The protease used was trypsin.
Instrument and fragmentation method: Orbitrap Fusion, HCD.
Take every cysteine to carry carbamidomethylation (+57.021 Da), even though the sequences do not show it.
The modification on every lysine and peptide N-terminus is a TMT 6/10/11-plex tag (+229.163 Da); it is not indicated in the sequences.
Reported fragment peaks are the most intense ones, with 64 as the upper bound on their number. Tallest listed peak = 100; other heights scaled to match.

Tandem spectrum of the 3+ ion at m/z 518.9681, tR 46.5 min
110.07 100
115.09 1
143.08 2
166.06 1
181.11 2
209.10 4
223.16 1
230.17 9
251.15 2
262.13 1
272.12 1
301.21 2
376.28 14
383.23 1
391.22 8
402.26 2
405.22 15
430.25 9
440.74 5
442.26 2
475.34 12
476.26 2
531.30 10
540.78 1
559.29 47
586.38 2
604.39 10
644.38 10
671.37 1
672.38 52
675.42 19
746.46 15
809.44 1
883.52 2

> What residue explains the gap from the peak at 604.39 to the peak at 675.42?
The residue matching the gap of 71.03 is alanine (A), residue mass 71.04.

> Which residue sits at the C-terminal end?
Lysine, symbol K.

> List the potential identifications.
AEELHAAEVK (99%)

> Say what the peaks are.
110.07 [immonium H]; 115.09 [AA-CO internal]; 143.08 [AA internal]; 181.11 [HA-CO internal]; 209.10 [HA internal]; 223.16 [LH-CO internal]; 230.17 [whole tag]; 251.15 [LH internal]; 272.12 [AAE internal]; 301.21 [b1]; 376.28 [y1]; 402.26 [a2]; 405.22 [b5(2+)]; 430.25 [b2]; 440.74 [b6(2+)]; 442.26 [y6(2+)]; 475.34 [y2]; 476.26 [b7(2+)]; 531.30 [a3]; 540.78 [b8(2+)]; 559.29 [b3]; 586.38 [y3-H2O]; 604.39 [y3]; 644.38 [a4]; 672.38 [b4]; 675.42 [y4]; 746.46 [y5]; 809.44 [b5]; 883.52 [y6]

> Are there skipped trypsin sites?
Missed cleavages: none.

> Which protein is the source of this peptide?
Myosin heavy chain, muscle (Mhc, P05661), residues 858 to 867; number of other genes with the same peptide: 2.

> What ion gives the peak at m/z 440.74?
You are looking at b6(2+) at m/z 440.74, which corresponds to the first 6 residues (AEELHA), charge 2+.